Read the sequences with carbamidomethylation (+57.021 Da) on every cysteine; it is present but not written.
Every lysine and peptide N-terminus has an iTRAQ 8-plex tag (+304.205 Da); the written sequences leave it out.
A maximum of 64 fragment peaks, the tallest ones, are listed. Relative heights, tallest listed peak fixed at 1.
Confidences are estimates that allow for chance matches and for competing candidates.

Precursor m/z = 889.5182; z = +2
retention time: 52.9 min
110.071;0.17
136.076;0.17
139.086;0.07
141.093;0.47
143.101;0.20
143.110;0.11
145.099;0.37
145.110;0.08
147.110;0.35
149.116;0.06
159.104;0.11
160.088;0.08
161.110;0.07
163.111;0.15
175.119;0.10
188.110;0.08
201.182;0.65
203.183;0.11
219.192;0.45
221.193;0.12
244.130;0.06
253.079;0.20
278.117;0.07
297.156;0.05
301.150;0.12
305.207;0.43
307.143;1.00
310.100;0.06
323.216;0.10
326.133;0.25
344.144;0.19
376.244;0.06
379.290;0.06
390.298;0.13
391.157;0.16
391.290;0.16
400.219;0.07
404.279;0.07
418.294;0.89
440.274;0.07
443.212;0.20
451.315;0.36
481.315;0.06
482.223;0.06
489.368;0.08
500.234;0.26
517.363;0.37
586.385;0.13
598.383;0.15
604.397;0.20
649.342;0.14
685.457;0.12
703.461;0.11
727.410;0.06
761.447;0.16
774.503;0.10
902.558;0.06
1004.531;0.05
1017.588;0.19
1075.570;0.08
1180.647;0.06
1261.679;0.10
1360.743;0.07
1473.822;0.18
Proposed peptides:
* LVSVAQDYFK: 0.99
Calculated mass: 1777.0235 Da | Bond coverage: 9 of 9 | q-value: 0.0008 | Neutral mass: 1777.022 Da | Residues the ladder does not order: none
Labelled peaks:
110.071;0.17 ?
136.076;0.17 imm(Y)
139.086;0.07 ?
141.093;0.47 ?
143.101;0.20 ?
143.110;0.11 ?
145.099;0.37 ?
145.110;0.08 ?
147.110;0.35 ?
149.116;0.06 ?
159.104;0.11 ?
160.088;0.08 ?
161.110;0.07 ?
163.111;0.15 ?
175.119;0.10 ?
188.110;0.08 ?
201.182;0.65 ?
203.183;0.11 ?
219.192;0.45 ?
221.193;0.12 ?
244.130;0.06 ?
253.079;0.20 ?
278.117;0.07 ?
297.156;0.05 ?
301.150;0.12 ?
305.207;0.43 ?
307.143;1.00 ?
310.100;0.06 ?
323.216;0.10 ?
326.133;0.25 ?
344.144;0.19 ?
376.244;0.06 ?
379.290;0.06 ?
390.298;0.13 a1
391.157;0.16 ?
391.290;0.16 ?
400.219;0.07 ?
404.279;0.07 ?
418.294;0.89 b1
440.274;0.07 ?
443.212;0.20 ?
451.315;0.36 y1
481.315;0.06 ?
482.223;0.06 ?
489.368;0.08 a2
500.234;0.26 ?
517.363;0.37 b2
586.385;0.13 b3-H2O
598.383;0.15 y2
604.397;0.20 b3
649.342;0.14 ?
685.457;0.12 b4-H2O
703.461;0.11 b4
727.410;0.06 ?
761.447;0.16 y3
774.503;0.10 b5
902.558;0.06 b6
1004.531;0.05 y5
1017.588;0.19 b7
1075.570;0.08 y6
1180.647;0.06 b8
1261.679;0.10 y8
1360.743;0.07 y9
1473.822;0.18 ?

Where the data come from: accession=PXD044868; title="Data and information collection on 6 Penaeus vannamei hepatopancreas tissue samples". Source species: Penaeus vannamei. The sample: material: hepatopancreas; treatment: white spot syndrome virus infection; time: 12 h post infection. Protein cleavage by trypsin. Instrument used: Q Exactive HF.